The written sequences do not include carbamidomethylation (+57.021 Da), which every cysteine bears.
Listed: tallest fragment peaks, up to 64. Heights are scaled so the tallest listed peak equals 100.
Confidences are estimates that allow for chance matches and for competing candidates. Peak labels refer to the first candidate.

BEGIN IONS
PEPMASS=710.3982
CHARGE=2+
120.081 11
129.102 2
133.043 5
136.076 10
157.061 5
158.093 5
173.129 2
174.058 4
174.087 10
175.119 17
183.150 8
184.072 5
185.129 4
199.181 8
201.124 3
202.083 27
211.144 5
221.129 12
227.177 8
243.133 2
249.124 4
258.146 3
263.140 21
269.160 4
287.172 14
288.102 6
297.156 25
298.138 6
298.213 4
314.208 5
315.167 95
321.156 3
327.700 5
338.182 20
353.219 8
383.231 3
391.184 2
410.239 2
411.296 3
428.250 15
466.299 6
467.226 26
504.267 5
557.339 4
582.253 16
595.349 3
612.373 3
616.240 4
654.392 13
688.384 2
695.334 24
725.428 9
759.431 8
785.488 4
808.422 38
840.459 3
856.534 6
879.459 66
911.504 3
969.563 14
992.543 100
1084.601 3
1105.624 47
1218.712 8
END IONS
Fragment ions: 136.076 = imm(Y) | 158.093 = y1-NH3 | 173.129 = internal SL-CO | 174.087 = a2 | 175.119 = y1 | 184.072 = b2-H2O | 185.129 = internal LA | 199.181 = internal LI-CO | 201.124 = internal SL | 202.083 = b2 | 227.177 = internal LI | 287.172 = a3 | 297.156 = b3-H2O | 298.138 = b3-NH3 | 298.213 = internal ILA | 314.208 = internal SLI | 315.167 = b3 | 321.156 = y2-NH3 | 338.182 = y2 | 410.239 = b4-H2O | 411.296 = internal LILA | 428.250 = b4 | 467.226 = y3 | 582.253 = y4 | 595.349 = b6-NH3 | 612.373 = b6 | 695.334 = y5 | 808.422 = y6 | 879.459 = y7 | 992.543 = y8 | 1105.624 = y9 | 1218.712 = y10
Candidate: NSLILAILDEYR, 0.99
Chemical formula: C64H106N16O20
Monoisotopic mass: 1418.7769 Da
Precursor error: +3.5 ppm
Bonds covered: 10 of 11
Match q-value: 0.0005
Protein match: Biotin carboxylase (SMACR_09567, A0A8S8ZG96)
Position in protein: 973-984

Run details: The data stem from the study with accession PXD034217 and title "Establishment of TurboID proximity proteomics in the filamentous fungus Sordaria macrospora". Organism(s): Sordaria macrospora. Sample details: material: mycelium; medium: Sordaria Westergaard's medium with 50 nM biotin and 40 mg/L arginine; time: 4 days growth; treatment: biotin boost 10 µM, 30 min; extract: biotin affinity purification (Strep-Tactin). Digest: trypsin. The mass spectrometer used for acquisition was Q Exactive HF. Charge deconvolution was applied to those fragments whose charge was readable.